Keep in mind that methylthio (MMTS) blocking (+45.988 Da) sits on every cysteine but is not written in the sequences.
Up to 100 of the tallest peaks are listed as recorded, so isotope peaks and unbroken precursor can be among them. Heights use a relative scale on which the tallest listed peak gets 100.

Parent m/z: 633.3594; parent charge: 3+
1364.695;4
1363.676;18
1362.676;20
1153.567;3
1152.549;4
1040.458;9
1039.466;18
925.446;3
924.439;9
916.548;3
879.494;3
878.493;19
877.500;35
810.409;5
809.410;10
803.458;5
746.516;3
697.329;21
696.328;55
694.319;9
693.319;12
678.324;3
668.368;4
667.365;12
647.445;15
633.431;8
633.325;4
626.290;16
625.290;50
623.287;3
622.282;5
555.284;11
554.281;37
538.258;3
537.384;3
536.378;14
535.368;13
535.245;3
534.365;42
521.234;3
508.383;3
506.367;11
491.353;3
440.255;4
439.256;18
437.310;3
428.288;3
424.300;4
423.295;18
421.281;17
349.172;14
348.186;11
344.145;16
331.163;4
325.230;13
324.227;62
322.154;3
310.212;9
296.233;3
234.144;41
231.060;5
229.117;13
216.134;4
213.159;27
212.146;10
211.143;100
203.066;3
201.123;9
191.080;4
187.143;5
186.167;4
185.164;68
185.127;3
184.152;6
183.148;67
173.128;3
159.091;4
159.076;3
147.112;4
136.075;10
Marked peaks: 147.112 (y1) | 159.076 (int AS) | 159.091 (imm W) | 183.148 (int LP-CO) | 184.152 (int LP-CO iso1) | 185.127 (int LA) | 185.164 (a2) | 186.167 (a2 iso1) | 201.123 (int ID-CO) | 203.066 (int DD-CO) | 211.143 (int LP) | 212.146 (int LP iso1) | 213.159 (b2) | 216.134 (y2-H2O) | 229.117 (int ID) | 231.060 (int DD) | 234.144 (y2) | 310.212 (b3) | 324.227 (int LPI) | 325.230 (int LPI iso1) | 331.163 (y3-NH3) | 344.145 (int IDD) | 348.186 (y3) | 421.281 (int PILP) | 423.295 (b4) | 424.300 (b4 iso1) | 437.310 (int LPIL) | 439.256 (int PLID) | 440.255 (int PLID iso1) | 508.383 (a5) | 521.234 (y4-NH3) | 534.365 (int PILPL) | 535.368 (int PILPL iso1) | 536.378 (b5) | 537.384 (b5 iso1) | 538.258 (y4) | 554.281 (int PLIDD) | 555.284 (int PLIDD iso1) | 625.290 (y5) | 626.290 (y5 iso1) | 647.445 (int PILPLI) | 667.365 (int PLIDDL) | 668.368 (int PLIDDL iso1) | 678.324 (y6-H2O) | 696.328 (y6) | 697.329 (y6 iso1) | 746.516 (b7) | 809.410 (y7) | 810.409 (y7 iso1) | 924.439 (y8) | 925.446 (y8 iso1) | 1039.466 (y9) | 1152.549 (y10) | 1362.676 (y12) | 1363.676 (y12 iso1)
Best candidate: VLPILPLIDDLASW(kyn)NSK 0.90
Modified residues: oxidation to kynurenine on W14
Monoisotopic mass: 1897.0561 Da
Backbone bonds with an ion: 14 of 16
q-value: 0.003
Protein match: Histidine biosynthesis trifunctional protein (HIS4, P00815)
Position in protein: 2-18
Taxon: Saccharomyces cerevisiae

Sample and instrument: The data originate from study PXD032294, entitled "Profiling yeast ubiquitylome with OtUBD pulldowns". The sample was obtained from Saccharomyces cerevisiae. Peptides were produced with trypsin as the protease. Data acquired on Q Exactive.